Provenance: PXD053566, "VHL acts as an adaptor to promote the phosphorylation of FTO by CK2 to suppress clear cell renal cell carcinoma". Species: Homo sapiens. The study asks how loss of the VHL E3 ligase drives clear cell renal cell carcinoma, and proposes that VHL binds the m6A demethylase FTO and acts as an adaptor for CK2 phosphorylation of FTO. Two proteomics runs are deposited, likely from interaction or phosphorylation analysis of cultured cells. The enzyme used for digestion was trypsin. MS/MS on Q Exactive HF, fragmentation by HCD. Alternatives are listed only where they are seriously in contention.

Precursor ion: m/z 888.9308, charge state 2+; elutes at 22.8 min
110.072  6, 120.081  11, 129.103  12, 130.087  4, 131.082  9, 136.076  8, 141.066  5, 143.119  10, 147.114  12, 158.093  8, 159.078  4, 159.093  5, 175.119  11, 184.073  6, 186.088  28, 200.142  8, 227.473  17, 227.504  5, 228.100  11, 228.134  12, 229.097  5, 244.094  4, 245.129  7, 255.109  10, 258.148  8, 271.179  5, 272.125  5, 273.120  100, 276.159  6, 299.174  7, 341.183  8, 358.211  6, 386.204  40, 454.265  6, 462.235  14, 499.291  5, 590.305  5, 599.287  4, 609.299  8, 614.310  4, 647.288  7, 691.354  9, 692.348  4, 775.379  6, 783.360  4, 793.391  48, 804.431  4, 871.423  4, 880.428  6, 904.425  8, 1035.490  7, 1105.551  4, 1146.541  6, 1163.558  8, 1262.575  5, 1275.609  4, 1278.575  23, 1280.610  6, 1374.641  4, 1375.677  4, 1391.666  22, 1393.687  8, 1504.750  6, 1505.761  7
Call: unidentified